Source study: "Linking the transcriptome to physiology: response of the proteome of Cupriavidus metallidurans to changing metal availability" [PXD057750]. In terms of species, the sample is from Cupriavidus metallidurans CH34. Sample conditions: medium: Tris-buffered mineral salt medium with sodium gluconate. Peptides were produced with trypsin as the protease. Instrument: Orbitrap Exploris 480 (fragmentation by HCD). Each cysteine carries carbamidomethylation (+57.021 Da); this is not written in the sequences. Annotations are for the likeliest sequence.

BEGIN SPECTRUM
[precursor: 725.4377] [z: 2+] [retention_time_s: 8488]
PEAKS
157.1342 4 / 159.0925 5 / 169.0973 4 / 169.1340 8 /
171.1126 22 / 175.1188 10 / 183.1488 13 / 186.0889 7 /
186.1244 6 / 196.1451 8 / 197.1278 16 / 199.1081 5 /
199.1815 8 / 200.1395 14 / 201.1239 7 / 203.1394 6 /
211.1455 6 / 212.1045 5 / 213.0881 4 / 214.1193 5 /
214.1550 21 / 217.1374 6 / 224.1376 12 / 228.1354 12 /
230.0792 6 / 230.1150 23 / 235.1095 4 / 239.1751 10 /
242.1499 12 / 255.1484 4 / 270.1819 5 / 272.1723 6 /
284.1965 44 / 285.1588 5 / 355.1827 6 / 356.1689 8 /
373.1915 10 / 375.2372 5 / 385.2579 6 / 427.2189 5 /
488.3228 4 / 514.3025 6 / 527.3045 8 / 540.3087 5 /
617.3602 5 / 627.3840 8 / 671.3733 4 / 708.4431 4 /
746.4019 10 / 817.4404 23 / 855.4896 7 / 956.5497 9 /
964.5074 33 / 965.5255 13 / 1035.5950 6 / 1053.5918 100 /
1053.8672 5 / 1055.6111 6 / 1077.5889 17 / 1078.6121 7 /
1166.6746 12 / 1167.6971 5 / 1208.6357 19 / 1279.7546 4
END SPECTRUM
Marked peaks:
175.1188,y1 +R
272.1723,y2 +P
385.2579,y3 +L
514.3025,y4 +E
627.3840,y5 +L
855.4896,y7 +EV
956.5497,y8 +T
1053.5918,y9 +P
527.3045,y9^2
1166.6746,y10 +L
1279.7546,y11 +I
171.1126,b2 +GL
284.1965,b3 +I
255.1484,y2-NH3
708.4431,y6-H2O
1035.5950,y9-H2O
427.2189,internal PTEV
Proposed sequence: GLILPTEVLELPR (prob. 0.99)
Formula: C67H116N16O19 | Intensity explained: 38% | Cleavages seen: 10 of 12 | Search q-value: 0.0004 | Protein: Methionyl-tRNA formyltransferase (fmt, Q1LHE0) | Residues the ladder does not order: G1-L2, E7-V8